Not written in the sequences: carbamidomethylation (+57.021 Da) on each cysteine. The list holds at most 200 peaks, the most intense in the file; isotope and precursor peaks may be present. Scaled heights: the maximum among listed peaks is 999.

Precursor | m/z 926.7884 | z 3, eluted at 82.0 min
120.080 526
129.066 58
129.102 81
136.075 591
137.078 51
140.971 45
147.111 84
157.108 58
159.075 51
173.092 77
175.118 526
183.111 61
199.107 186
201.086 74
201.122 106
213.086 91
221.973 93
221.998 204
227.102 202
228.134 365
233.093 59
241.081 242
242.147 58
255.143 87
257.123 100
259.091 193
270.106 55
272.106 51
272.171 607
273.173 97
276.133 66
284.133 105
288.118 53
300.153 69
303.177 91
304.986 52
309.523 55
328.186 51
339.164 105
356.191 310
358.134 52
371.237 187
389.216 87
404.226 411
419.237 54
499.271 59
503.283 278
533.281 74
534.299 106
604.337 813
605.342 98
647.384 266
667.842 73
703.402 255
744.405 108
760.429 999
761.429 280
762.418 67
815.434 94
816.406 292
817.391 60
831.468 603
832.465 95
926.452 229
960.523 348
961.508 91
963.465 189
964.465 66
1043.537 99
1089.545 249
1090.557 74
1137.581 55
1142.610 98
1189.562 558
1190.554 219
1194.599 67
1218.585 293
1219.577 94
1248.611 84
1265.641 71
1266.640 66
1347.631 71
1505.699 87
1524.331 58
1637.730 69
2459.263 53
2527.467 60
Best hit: VQQFLQALDVMGTEEEEAGVTVTQR
Probability: 0.99
PTMs: none
Formula: C118H192N32O43S
Calculated monoisotopic mass: 2777.3542 Da
Error: -3.9 ppm
Explained intensity: 59%
Cleavages seen: 19 of 24
Source protein: Fanconi anemia group I protein homolog (Fanci, Q8K368)
Residues: 926-950
Protein's organism: Mus musculus
Precursor neutral mass: 2777.343 Da
Stretches of unproven order: V1-Q2, F4-Q6, L8-D9, G12-T13
Matched peaks: y1 at 175.118, y2 at 303.177, y3 at 404.226, y4 at 503.283, y5 at 604.337, y6 at 703.402, y7 at 760.429, y8 at 831.468, y9 at 960.523, y10 at 1089.545, y11 at 1218.585, y12 at 1347.631, y14 at 1505.699, b2 at 228.134, b3 at 356.191, b6 at 744.405, b7 at 815.434, b9 at 1043.537, b10 at 1142.610, y1-H2O at 157.108, b3-NH3 at 339.164, internal AG at 129.066, internal GT at 159.075, internal EA-CO at 173.092, internal VT-H2O at 183.111, internal EA at 201.086, internal VT at 201.122, internal EE-H2O at 241.081, internal LQ at 242.147, internal QQ at 257.123, internal EE at 259.091, internal GTE-H2O at 270.106, internal QF at 276.133, internal GTE at 288.118, internal ALD at 300.153, internal LDV at 328.186, internal QFL at 389.216, F immonium at 120.080, y5 M+1 at 605.342, y7 M+1 at 761.429, y8 M+1 at 832.465, y10 M+1 at 1090.557

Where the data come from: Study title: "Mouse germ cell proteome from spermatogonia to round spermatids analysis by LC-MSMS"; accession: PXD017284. Organism of origin: Mus musculus. Sample conditions: material: male germ cells; fraction: fraction 2. Proteolysis: trypsin. Which instrument and fragmentation? Q Exactive HF and HCD.